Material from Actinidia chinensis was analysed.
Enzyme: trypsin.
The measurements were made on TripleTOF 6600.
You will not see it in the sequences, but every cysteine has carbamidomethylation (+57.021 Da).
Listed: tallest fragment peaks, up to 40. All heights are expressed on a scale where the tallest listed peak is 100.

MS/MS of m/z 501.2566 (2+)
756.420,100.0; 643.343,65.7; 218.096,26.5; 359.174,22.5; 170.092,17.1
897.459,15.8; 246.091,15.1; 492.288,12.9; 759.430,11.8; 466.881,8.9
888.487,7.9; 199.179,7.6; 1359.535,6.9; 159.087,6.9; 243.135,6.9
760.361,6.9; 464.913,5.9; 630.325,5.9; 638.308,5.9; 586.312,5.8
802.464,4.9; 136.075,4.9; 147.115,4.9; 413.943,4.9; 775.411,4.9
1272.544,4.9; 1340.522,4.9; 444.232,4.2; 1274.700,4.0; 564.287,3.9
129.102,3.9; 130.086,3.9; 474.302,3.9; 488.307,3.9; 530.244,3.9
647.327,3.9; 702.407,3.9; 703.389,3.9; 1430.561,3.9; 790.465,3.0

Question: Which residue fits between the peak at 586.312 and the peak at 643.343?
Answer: The interval measures 57.031 and matches glycine (G), residue mass 57.021.

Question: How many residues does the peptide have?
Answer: Length: 10 residues.

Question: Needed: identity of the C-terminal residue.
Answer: Lysine [K].

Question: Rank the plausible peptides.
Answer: NMLGGPLGDK
Probability: 0.99

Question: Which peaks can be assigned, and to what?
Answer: 129.102 y(1)-H2O | 130.086 y(1)-NH3 | 147.115 y(1) | 218.096 a(2) | 246.091 b(2) | 359.174 b(3) | 444.232 y(9)++ | 586.312 y(6) | 643.343 y(7) | 756.420 y(8)

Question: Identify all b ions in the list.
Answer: b2 and b3.